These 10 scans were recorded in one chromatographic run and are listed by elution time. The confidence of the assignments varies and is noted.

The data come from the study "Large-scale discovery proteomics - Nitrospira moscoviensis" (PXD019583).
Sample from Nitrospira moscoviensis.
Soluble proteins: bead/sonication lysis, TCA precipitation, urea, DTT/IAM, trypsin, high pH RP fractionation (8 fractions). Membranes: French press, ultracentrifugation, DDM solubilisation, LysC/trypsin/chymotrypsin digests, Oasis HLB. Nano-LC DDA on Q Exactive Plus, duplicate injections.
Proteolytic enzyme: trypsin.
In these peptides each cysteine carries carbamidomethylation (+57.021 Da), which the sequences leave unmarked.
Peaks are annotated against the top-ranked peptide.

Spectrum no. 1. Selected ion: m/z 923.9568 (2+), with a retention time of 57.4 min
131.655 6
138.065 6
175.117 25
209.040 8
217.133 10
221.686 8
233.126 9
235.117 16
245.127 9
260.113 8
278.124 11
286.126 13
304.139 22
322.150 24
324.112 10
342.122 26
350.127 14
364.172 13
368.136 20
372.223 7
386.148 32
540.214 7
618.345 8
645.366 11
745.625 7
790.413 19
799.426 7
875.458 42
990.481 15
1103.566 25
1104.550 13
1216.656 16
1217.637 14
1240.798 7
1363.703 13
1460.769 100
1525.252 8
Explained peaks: 175.12: y1; 645.37: y5; 875.46: y7; 990.48: y8; 1103.57: y9; 1216.66: y10; 1460.77: y12; 799.43: y13^2+; 386.15: b3; 790.41: y13-H2O^2+; 322.15: b3-CH4SO; 368.14: b3-H2O; 217.13: internal-PF-CO; 235.12: internal-HP; 245.13: internal-PF
Top candidate: M[Oxidation]THPFLIDTETLQQR at M+1 [secure]

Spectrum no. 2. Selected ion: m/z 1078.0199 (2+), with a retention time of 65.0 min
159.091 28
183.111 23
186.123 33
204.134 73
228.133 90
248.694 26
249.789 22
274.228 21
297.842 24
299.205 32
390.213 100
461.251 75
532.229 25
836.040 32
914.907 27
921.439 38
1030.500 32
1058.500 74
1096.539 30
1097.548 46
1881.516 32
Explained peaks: 204.13: y2; 390.21: y3; 461.25: y4; 1096.54: y9; 228.13: b3; 921.44: b10; 1058.50: b11; 186.12: y2-H2O; 1030.50: a11; 159.09: immonium W; 1097.55: y9 13C
Top candidate: VGAVAEAEGHHPDFYLAWGK at M+1 [probable]

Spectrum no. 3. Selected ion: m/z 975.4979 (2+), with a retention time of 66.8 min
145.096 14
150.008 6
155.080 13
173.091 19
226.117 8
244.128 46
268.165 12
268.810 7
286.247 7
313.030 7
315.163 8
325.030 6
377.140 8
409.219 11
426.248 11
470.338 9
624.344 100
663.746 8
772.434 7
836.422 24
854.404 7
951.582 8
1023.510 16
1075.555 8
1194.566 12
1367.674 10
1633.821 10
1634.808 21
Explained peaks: 426.25: y4; 624.34: y6; 836.42: y8; 1633.82: y16; 173.09: b2; 244.13: b3; 315.16: b4; 409.22: y4-NH3; 155.08: b2-H2O; 226.12: b3-H2O; 145.10: a2; 268.17: internal-PGL
Top candidate: TAAAPGLTATAWPDPTPGPR at M+2 [probable]

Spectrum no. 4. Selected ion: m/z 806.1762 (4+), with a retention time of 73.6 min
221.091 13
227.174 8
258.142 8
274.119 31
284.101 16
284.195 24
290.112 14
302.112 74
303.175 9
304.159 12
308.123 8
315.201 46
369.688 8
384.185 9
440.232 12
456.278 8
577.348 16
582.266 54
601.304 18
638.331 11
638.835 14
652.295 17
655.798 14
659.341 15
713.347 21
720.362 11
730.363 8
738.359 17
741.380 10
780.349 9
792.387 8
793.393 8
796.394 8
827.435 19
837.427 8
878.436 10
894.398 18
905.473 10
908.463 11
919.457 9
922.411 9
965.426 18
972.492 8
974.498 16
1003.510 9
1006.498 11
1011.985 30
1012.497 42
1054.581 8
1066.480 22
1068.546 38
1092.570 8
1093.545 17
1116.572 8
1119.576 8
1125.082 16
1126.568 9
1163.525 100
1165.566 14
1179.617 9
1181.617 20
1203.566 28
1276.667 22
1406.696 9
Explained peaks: 601.30: y5; 738.36: y6; 369.69: y6^2+; 837.43: y7; 908.46: y8; 1093.55: y10; 1406.70: y13; 1011.99: y20^2+; 1068.55: y21^2+; 1125.08: y22^2+; 1181.62: y23^2+; 284.20: b3; 456.28: b5; 1116.57: y22-NH3^2+; 741.38: b8-H2O
Top candidate: LVAATDSTVLILGESGTGKELAANAVHQNSPR at M+2 [probable]

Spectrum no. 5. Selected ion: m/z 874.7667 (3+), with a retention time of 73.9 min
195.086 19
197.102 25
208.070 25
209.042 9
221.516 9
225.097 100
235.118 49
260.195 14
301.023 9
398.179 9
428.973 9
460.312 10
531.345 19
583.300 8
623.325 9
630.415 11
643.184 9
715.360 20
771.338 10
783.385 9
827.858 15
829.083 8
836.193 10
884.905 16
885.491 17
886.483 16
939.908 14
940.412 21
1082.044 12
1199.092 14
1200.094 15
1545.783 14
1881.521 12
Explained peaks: 260.20: y2; 460.31: y4; 531.35: y5; 630.42: y6; 1545.78: y14; 1082.04: y19^2+; 1199.09: y21^2+; 225.10: b2; 939.91: b16^2+; 197.10: a2; 195.09: internal-HG; 235.12: internal-HP; 398.18: internal-PHY; 940.41: b16^2+ 13C
Top candidate: SHPHYVFAHGDICDQNLVASLLK at M+1 [probable]

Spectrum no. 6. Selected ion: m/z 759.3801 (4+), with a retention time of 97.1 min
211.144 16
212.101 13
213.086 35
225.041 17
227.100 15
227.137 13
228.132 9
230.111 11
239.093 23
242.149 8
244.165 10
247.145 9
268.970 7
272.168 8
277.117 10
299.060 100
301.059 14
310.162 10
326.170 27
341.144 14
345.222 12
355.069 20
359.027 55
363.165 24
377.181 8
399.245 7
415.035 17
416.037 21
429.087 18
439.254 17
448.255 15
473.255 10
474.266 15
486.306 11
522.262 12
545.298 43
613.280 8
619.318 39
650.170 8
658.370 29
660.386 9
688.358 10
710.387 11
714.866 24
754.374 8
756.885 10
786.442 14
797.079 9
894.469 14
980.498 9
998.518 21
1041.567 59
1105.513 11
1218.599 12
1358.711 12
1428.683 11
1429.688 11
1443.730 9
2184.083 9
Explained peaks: 345.22: y3; 474.27: y4; 545.30: y5; 786.44: y7; 998.52: y9; 1429.69: y13; 980.50: y9-H2O
Top candidate: AQPDLILTQDLCHVCAVTPDQLAEAVR at M+1 [uncertain]

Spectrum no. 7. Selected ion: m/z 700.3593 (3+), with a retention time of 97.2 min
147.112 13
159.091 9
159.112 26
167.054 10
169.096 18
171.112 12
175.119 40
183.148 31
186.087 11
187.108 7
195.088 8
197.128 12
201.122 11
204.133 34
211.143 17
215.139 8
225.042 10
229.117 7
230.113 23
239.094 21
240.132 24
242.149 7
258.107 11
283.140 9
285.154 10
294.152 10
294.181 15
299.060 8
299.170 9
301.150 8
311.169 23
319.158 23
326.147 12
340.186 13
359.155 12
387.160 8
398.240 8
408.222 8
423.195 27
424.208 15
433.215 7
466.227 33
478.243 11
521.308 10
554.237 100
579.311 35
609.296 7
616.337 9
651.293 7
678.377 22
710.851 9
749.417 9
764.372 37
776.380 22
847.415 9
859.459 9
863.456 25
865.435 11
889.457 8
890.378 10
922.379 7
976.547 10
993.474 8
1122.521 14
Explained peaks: 147.11: y1; 204.13: y2; 319.16: y3; 466.23: y4; 579.31: y5; 678.38: y6; 749.42: y7; 863.46: y8; 976.55: y9; 195.09: b2; 294.15: b3; 423.20: b4; 554.24: b5; 651.29: b6; 326.15: b6^2+; 764.37: b7; 433.22: b8^2+; 993.47: b9; 1122.52: b10; 710.85: b13^2+; 187.11: y2-NH3; 301.15: y3-H2O; 847.42: b8-H2O; 424.21: b8-H2O^2+; 609.30: b11-H2O^2+; 171.11: internal-AV; 183.15: internal-PI-CO; 186.09: internal-NA; 197.13: internal-IT-H2O; 201.12: internal-VE-CO; 211.14: internal-PI; 215.14: internal-IT; 229.12: internal-VE; 230.11: internal-TQ; 258.11: internal-QE; 285.15: internal-NAV; 299.17: internal-INA; 359.16: internal-TQE; 398.24: internal-INAV
Top candidate: HGVEMPITQEINAVLFDGK at M+1 [secure]

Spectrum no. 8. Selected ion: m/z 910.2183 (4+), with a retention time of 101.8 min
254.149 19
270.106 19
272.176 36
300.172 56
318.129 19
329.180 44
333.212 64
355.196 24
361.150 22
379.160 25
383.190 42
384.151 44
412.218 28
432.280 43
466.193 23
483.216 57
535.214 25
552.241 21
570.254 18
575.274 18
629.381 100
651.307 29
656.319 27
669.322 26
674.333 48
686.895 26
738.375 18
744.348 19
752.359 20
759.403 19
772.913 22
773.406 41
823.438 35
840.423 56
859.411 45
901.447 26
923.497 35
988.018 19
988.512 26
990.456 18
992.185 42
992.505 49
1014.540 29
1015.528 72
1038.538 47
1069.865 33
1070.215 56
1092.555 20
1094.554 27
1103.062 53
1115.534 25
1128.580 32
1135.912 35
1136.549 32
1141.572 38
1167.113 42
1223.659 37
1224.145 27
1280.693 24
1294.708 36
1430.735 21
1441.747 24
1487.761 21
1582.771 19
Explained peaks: 333.21: y3; 432.28: y4; 629.38: y12^2+; 686.90: y13^2+; 772.91: y15^2+; 823.44: y16^2+; 923.50: y18^2+; 988.02: y19^2+; 1038.54: y20^2+; 1103.06: y21^2+; 1167.11: y22^2+; 1223.66: y23^2+; 1015.53: y29^3+; 1069.87: y30^3+; 1141.57: y32^3+; 329.18: b3; 1094.55: y21-NH3^2+; 412.22: b4-H2O; 575.27: b5-H2O; 318.13: internal-TES; 361.15: internal-NTY-H2O; 379.16: internal-NTY; 988.51: y19^2+ 13C
Top candidate: TINTYANANDLLKETESLTGDDVREGLTAVVSVK at M+1 [favoured] / TINTYANAN[Deamidated]DLLKETESLTGDDVREGLTAVVSVK [outside chance] / TINTYAN[Deamidated]ANDLLKETESLTGDDVREGLTAVVSVK [outside chance]
The extra dalton could be deamidation or an isotope peak.

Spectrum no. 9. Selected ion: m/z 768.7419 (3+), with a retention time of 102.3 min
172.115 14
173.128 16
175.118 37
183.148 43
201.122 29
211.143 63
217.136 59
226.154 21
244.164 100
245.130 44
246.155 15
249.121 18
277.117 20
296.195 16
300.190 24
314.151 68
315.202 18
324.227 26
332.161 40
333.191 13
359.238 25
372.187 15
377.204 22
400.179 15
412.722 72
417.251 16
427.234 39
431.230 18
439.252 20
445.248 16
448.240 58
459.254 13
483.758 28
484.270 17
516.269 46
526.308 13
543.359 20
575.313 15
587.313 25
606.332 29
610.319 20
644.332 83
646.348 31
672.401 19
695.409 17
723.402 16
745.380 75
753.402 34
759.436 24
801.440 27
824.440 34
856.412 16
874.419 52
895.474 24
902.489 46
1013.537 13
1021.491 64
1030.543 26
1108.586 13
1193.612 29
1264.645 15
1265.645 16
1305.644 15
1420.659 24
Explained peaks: 175.12: y1; 246.16: y2; 359.24: y3; 543.36: y5; 672.40: y6; 801.44: y7; 902.49: y8; 1030.54: y9; 1193.61: y10; 1264.65: y11; 606.33: b6; 753.40: b7; 377.20: b7^2+; 824.44: b8; 412.72: b8^2+; 895.47: b9; 448.24: b9^2+; 483.76: b10^2+; 1108.59: b12; 1265.65: y11 13C
Top candidate: HQGIVAFAAAAAYQTEEAILAR at M+3 [probable]

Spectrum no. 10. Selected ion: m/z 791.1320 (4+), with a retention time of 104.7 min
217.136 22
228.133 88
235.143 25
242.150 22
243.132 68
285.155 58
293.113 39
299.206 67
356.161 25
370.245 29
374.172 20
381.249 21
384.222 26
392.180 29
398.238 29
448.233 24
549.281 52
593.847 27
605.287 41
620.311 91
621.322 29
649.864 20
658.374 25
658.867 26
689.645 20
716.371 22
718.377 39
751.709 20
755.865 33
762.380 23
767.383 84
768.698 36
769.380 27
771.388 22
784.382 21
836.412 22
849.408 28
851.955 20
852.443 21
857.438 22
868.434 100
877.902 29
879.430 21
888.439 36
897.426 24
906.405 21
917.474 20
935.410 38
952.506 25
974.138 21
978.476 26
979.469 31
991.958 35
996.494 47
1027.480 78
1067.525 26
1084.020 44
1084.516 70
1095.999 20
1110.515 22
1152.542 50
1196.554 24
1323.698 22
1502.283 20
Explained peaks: 605.29: y5; 718.38: y6; 849.41: y7; 755.87: y12^2+; 877.90: y14^2+; 935.41: y15^2+; 991.96: y16^2+; 1027.48: y17^2+; 1084.02: y18^2+; 1152.54: y19^2+; 768.70: y19^3+; 243.13: b2; 374.17: b3; 857.44: b7; 771.39: b19^3+; 356.16: b3-H2O; 1084.52: y18^2+ 13C
Top candidate: ELMLELQHLALDEDRYVNEMLEEATR at M+1 [probable]